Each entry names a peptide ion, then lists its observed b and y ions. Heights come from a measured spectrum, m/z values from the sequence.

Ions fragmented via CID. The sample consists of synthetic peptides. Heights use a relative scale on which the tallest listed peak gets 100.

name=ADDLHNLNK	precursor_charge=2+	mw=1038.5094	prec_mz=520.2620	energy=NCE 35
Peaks
pic 187.071 / 6 b2
pic 244.645 / 4 y4^2
pic 261.156 / 14 y2
pic 302.098 / 38 b3
pic 313.174 / 10 y5^2
pic 369.716 / 25 y6^2
pic 374.240 / 10 y3
pic 415.182 / 6 b4
pic 427.230 / 100 y7^2
pic 447.209 / 1 b8^2
pic 484.743 / 29 y8^2
pic 488.283 / 50 y4
pic 552.241 / 26 b5
pic 625.342 / 64 y5
pic 666.284 / 14 b6
pic 738.426 / 16 y6
pic 779.368 / 22 b7
pic 853.453 / 11 y7
pic 893.411 / 24 b8

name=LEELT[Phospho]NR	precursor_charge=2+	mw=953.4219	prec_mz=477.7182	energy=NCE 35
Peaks
pic 175.119 / 3 y1
pic 243.134 / 100 b2
pic 289.162 / 20 y2
pic 356.655 / 3 y5^2
pic 372.177 / 58 b3
pic 421.176 / 7 y6^2
pic 470.176 / 14 y3
pic 485.261 / 27 b4
pic 583.260 / 27 y4
pic 712.303 / 65 y5
pic 780.318 / 1 b6
pic 841.345 / 7 y6

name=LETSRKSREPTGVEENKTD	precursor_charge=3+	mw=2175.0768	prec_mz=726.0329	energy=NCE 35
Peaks
pic 235.092 / 2 y2
pic 243.134 / 2 b2
pic 363.187 / 1 y3
pic 477.230 / 2 y4
pic 479.775 / 3 b8^2
pic 544.296 / 12 b9^2
pic 587.315 / 1 b5
pic 606.273 / 2 y5
pic 643.347 / 4 b11^2
pic 671.857 / 3 b12^2
pic 687.828 / 23 y12^2
pic 785.913 / 31 b14^2
pic 795.392 / 3 y14^2
pic 850.434 / 53 b15^2
pic 891.405 / 2 y8
pic 907.456 / 56 b16^2
pic 916.958 / 3 y16^2
pic 958.543 / 2 b8
pic 967.482 / 2 y17^2
pic 971.503 / 100 b17^2
pic 1089.506 / 2 y10

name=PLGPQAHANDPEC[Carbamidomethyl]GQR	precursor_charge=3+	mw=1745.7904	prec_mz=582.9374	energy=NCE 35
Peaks
pic 211.144 / 4 b2
pic 268.166 / 1 b3
pic 351.190 / 3 b7^2
pic 373.666 / 5 y6^2
pic 386.709 / 3 b8^2
pic 443.730 / 2 b9^2
pic 493.277 / 3 b5
pic 501.244 / 35 b10^2
pic 520.230 / 4 y4
pic 523.720 / 1 y9^2
pic 564.314 / 2 b6
pic 592.249 / 1 y10^2
pic 614.291 / 1 b12^2
pic 627.768 / 2 y11^2
pic 649.272 / 2 y5
pic 701.373 / 2 b7
pic 740.323 / 9 y13^2
pic 746.325 / 31 y6
pic 768.834 / 100 y14^2
pic 825.376 / 17 y15^2
pic 861.352 / 3 y7
pic 975.395 / 2 y8
pic 1001.480 / 3 b10
pic 1046.432 / 2 y9

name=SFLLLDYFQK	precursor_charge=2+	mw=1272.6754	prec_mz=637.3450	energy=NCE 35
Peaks
pic 235.108 / 19 b2
pic 275.171 / 9 y2
pic 348.192 / 49 b3
pic 422.240 / 26 y3
pic 461.276 / 41 b4
pic 463.753 / 4 y7^2
pic 520.295 / 41 y8^2
pic 574.360 / 44 b5
pic 585.303 / 24 y4
pic 593.829 / 21 y9^2
pic 689.387 / 17 b6
pic 700.330 / 77 y5
pic 813.414 / 100 y6
pic 852.450 / 21 b7
pic 926.498 / 65 y7
pic 999.519 / 12 b8
pic 1039.582 / 26 y8
pic 1127.577 / 27 b9

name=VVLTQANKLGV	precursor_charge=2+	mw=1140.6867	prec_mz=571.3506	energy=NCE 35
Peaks
pic 175.108 / 15 y2
pic 199.144 / 15 b2
pic 288.192 / 17 y3
pic 312.228 / 14 b3
pic 365.216 / 4 y7^2
pic 413.276 / 13 b4
pic 415.740 / 3 y8^2
pic 416.287 / 13 y4
pic 427.758 / 20 b8^2
pic 472.282 / 38 y9^2
pic 484.300 / 29 b9^2
pic 512.811 / 73 b10^2
pic 521.816 / 12 y10^2
pic 530.330 / 27 y5
pic 541.334 / 27 b5
pic 601.367 / 47 y6
pic 612.372 / 15 b6
pic 726.414 / 11 b7
pic 729.425 / 26 y7
pic 830.473 / 43 y8
pic 854.509 / 53 b8
pic 943.557 / 36 y9
pic 967.594 / 100 b9
pic 1024.615 / 26 b10
pic 1042.625 / 2 y10

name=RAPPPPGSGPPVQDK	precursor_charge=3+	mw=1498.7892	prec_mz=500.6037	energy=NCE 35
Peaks
pic 163.103 / 4 b3^2
pic 211.629 / 53 b4^2
pic 228.146 / 17 b2
pic 260.156 / 60 b5^2
pic 262.140 / 13 y2
pic 308.682 / 21 b6^2
pic 325.198 / 23 b3
pic 337.193 / 21 b7^2
pic 342.190 / 49 y6^2
pic 370.701 / 21 y7^2
pic 380.709 / 26 b8^2
pic 390.198 / 9 y3
pic 409.219 / 62 b9^2
pic 414.217 / 21 y8^2
pic 422.251 / 15 b4
pic 442.727 / 4 y9^2
pic 457.746 / 11 b10^2
pic 489.267 / 70 y4
pic 491.254 / 100 y10^2
pic 519.304 / 6 b5
pic 539.780 / 9 y11^2
pic 555.806 / 9 b12^2
pic 586.320 / 11 y5
pic 588.306 / 4 y12^2
pic 616.357 / 2 b6
pic 619.836 / 32 b13^2
pic 636.833 / 6 y13^2
pic 672.351 / 9 y14^2
pic 673.378 / 11 b7
pic 677.349 / 11 b14^2
pic 683.372 / 92 y6
pic 740.394 / 21 y7
pic 760.410 / 11 b8
pic 817.432 / 15 b9
pic 827.426 / 6 y8
pic 884.447 / 17 y9
pic 981.500 / 30 y10

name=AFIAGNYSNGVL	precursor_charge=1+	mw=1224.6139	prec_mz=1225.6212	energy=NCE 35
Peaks
pic 574.298 / 3 b6
pic 652.330 / 4 y6
pic 737.362 / 7 b7
pic 766.373 / 4 y7
pic 823.394 / 7 y8
pic 824.394 / 3 b8
pic 894.432 / 14 y9
pic 938.437 / 9 b9
pic 995.458 / 10 b10
pic 1007.516 / 9 y10
pic 1094.526 / 100 b11

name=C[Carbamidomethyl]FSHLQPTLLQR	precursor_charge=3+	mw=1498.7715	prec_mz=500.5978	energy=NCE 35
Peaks
pic 265.176 / 2 y4^2
pic 303.178 / 6 y2
pic 308.106 / 6 b2
pic 323.144 / 4 b5^2
pic 364.227 / 100 y6^2
pic 387.174 / 92 b6^2
pic 416.262 / 20 y3
pic 428.256 / 2 y7^2
pic 435.700 / 6 b7^2
pic 484.798 / 8 y8^2
pic 486.224 / 27 b8^2
pic 529.346 / 25 y4
pic 532.197 / 6 b4
pic 542.766 / 10 b9^2
pic 596.844 / 31 y10^2
pic 599.308 / 4 b10^2
pic 630.393 / 6 y5
pic 645.281 / 10 b5
pic 670.378 / 4 y11^2
pic 727.446 / 76 y6
pic 773.340 / 43 b6

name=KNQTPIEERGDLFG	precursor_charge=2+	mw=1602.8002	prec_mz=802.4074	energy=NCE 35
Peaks
pic 243.145 / 4 b2
pic 336.192 / 2 y3
pic 371.204 / 2 b3
pic 472.251 / 6 b4
pic 548.791 / 2 b9^2
pic 566.785 / 2 y10^2
pic 617.309 / 2 y11^2
pic 634.815 / 33 b11^2
pic 664.341 / 11 y6
pic 682.388 / 10 b6
pic 691.357 / 12 b12^2
pic 738.360 / 10 y13^2
pic 764.891 / 29 b13^2
pic 793.384 / 70 y7
pic 811.431 / 4 b7
pic 922.427 / 11 y8
pic 940.473 / 4 b8
pic 1035.510 / 3 y9
pic 1096.575 / 2 b9
pic 1132.563 / 100 y10
pic 1233.611 / 24 y11
pic 1268.623 / 3 b11
pic 1361.670 / 10 y12
pic 1475.713 / 20 y13

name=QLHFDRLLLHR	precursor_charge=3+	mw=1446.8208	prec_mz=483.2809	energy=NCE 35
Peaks
pic 404.269 / 40 y6^2
pic 425.262 / 10 y3
pic 461.783 / 20 y7^2
pic 535.317 / 30 y8^2
pic 603.846 / 100 y9^2

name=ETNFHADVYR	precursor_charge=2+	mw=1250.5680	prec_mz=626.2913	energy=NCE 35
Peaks
pic 231.098 / 2 b2
pic 338.182 / 15 y2
pic 345.140 / 5 b3
pic 380.690 / 28 y6^2
pic 408.170 / 2 b7^2
pic 437.251 / 100 y3
pic 454.225 / 22 y7^2
pic 457.704 / 1 b8^2
pic 492.209 / 7 b4
pic 511.246 / 43 y8^2
pic 539.235 / 2 b9^2
pic 552.278 / 36 y4
pic 561.770 / 41 y9^2
pic 700.305 / 10 b6
pic 760.374 / 98 y6
pic 815.332 / 20 b7
pic 907.442 / 21 y7
pic 914.400 / 6 b8
pic 1021.485 / 10 y8
pic 1077.464 / 7 b9

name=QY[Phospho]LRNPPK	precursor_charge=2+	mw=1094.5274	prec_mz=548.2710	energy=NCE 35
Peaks
pic 228.134 / 7 y4^2
pic 244.166 / 18 y2
pic 341.218 / 100 y3
pic 372.096 / 17 b2
pic 378.165 / 3 b5^2
pic 426.692 / 6 b6^2
pic 455.261 / 46 y4
pic 475.218 / 39 b7^2
pic 484.242 / 10 y7^2
pic 485.180 / 10 b3
pic 611.362 / 15 y5
pic 641.281 / 6 b4
pic 724.446 / 38 y6
pic 755.324 / 40 b5
pic 852.376 / 5 b6
pic 949.429 / 3 b7
pic 967.476 / 5 y7

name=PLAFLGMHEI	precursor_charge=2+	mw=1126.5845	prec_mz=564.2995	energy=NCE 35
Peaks
pic 211.144 / 27 b2
pic 261.145 / 2 y2
pic 282.181 / 27 b3
pic 398.203 / 16 y3
pic 423.713 / 3 y7^2
pic 429.250 / 28 b4
pic 434.231 / 13 b8^2
pic 459.231 / 2 y8^2
pic 498.752 / 100 b9^2
pic 515.773 / 4 y9^2
pic 529.244 / 10 y4
pic 542.334 / 43 b5
pic 586.265 / 55 y5
pic 599.355 / 7 b6
pic 699.349 / 39 y6
pic 730.396 / 7 b7
pic 846.418 / 36 y7
pic 867.455 / 18 b8
pic 917.455 / 81 y8
pic 996.497 / 11 b9
pic 1030.539 / 7 y9